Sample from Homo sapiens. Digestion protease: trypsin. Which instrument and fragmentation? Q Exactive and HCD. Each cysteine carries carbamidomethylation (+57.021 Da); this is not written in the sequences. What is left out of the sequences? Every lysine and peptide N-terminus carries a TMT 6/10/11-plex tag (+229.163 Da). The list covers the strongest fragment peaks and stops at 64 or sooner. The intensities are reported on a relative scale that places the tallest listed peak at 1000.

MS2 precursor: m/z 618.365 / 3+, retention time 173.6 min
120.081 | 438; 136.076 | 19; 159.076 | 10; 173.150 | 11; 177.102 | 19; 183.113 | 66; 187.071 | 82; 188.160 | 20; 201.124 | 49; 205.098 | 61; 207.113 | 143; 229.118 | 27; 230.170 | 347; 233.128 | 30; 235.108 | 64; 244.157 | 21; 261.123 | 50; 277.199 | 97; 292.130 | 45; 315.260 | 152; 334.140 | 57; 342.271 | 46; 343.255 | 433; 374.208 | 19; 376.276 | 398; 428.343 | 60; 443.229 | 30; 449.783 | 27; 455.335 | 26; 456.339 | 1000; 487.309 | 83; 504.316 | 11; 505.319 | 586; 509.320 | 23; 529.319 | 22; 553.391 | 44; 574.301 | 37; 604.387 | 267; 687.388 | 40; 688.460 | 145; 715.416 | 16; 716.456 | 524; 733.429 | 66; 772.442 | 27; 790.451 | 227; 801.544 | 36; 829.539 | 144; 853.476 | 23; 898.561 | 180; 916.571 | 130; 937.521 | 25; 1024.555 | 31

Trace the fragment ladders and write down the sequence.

The precursor ion (m/z 618.365, charge 3+) has a neutral mass of 1852.073 Da.

Reading the y ions from the C-terminus, with water plus a proton (19.018) as the start:
y1 376.276: +357.258 = K(+229.16)
y2 505.319: +129.043 = E
y3 604.387: +99.068 = V
y4 733.429: +129.042 = E
y5 790.451: +57.022 = G
y6 937.521: +147.070 = F
y7 1024.555: +87.034 = S
Remaining mass between the last y ion and MH+: 828.53 = unidentified residues

Beginning at a proton (1.007), read the b ions from the N-terminus:
b1 343.255: +342.248 = L/I with the terminal +229.16
b2 456.339: +113.084 = L/I
b3 553.391: +97.052 = P
b4 716.456: +163.065 = Y
b5 829.539: +113.083 = L/I
b6 916.571: +87.032 = S

The peptide IIPYLSFGEVEK is the match, with a theoretical mass of 1852.075 Da. The ladders do not distinguish L from I.

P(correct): 99%
Annotated peaks: imm F (120.081), imm Y (136.076), internal-GE-CO (159.076), internal-FG-CO (177.102), internal-LS-H2O (183.113), internal-GE (187.071), internal-LS (201.124), internal-FG (205.098), internal-SF-CO (207.113), internal-EV (229.118), whole tag (230.170), internal-PY-CO (233.128), internal-SF (235.108), y2-H2O++ (244.157), internal-PY (261.123), internal-SFG (292.130), a1+ (315.260), internal-FGE (334.140), b1+ (343.255), internal-IPY (374.208), y1+ (376.276), a2+ (428.343), b2+ (456.339), y2-H2O+ (487.309), y2+ (505.319), b3+ (553.391), y3+ (604.387), a4+ (688.460), y4-H2O+ (715.416), b4+ (716.456), y4+ (733.429), y5-H2O+ (772.442), y5+ (790.451), a5+ (801.544), b5+ (829.539), b6-H2O+ (898.561), b6+ (916.571), y6+ (937.521), y7+ (1024.555)